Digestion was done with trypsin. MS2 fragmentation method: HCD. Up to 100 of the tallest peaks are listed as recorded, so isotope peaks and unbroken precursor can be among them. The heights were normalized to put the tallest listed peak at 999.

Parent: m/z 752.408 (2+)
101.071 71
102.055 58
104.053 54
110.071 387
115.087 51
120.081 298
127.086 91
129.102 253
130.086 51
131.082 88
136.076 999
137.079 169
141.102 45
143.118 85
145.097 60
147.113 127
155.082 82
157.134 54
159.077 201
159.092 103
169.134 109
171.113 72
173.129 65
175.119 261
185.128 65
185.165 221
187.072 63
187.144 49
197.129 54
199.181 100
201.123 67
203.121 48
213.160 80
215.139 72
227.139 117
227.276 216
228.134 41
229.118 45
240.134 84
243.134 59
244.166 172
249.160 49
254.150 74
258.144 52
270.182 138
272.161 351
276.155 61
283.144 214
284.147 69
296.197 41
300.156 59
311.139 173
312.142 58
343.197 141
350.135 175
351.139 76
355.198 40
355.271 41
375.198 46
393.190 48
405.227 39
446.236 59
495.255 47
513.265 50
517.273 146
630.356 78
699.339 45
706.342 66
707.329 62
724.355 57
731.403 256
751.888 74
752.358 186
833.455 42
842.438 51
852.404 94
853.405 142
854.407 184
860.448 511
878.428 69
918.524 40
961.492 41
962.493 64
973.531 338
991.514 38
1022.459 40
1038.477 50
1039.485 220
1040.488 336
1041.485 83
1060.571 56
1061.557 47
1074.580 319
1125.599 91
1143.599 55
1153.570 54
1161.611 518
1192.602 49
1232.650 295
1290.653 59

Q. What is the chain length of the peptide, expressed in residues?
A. Number of residues: 15.

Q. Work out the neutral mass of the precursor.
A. A neutral mass of 1502.801 Da follows from (m/z − 1.00728) × 2.

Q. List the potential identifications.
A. SALASTIETLAAAER (confidence 99%)

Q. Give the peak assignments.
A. y11 1161.611 | y8 860.448 | b3 272.161 | y9 973.531 | y10 1074.580 | y12 1232.650 | y1 175.119 | y7 731.403 | b2 159.077 | a3 244.166 | y5 517.273 | b4 343.197 | a2 131.082 | y6 630.356 | b3-H2O 254.150 | y4 446.236 | imm. E 102.055 | y11-H2O 1143.599 | y8-H2O 842.438 | b6-H2O 513.265 | y3 375.198

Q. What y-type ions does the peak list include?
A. y1, y3, y4, y5, y6, y7, y8, y9, y10, y11 and y12.

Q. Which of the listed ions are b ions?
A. b2, b3 and b4.

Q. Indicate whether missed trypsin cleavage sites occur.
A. It has none.